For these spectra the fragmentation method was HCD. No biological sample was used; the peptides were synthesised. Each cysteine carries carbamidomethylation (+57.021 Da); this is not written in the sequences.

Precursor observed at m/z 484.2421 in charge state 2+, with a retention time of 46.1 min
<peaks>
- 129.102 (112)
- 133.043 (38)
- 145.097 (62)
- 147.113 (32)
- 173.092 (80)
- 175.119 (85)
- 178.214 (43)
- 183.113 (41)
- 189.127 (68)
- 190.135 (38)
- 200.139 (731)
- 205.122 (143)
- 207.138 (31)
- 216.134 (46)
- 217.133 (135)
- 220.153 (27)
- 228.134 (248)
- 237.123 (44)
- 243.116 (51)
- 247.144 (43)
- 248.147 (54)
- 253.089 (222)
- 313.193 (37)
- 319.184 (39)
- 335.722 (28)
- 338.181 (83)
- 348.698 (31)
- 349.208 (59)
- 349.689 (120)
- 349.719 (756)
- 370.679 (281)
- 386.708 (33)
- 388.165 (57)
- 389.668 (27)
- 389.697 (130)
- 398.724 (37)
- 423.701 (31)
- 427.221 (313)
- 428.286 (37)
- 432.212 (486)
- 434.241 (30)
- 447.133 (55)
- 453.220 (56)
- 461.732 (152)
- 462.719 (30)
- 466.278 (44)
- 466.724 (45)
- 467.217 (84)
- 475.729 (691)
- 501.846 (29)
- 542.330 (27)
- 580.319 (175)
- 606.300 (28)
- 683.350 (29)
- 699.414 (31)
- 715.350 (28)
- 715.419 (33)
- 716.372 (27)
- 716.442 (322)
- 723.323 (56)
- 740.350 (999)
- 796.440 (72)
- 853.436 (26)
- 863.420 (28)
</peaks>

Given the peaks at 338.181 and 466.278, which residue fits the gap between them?
Observed 128.097, residue mass 128.095, matched to lysine (K).

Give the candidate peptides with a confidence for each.
- NICNKYR | confident

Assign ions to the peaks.
y(1) +R (175.119); y(2) +Y (338.181); y(3) +K (466.278); y(4) +N (580.319); y(5) +C (740.350); y(5)++ (370.679); y(6) +I (853.436); y(6)++ (427.221); b(2) +NI (228.134); b(3) +C (388.165); y(5)-NH3 (723.323); a(2) (200.139); prec-NH3++ (475.729); imm(C(cam)) (133.043)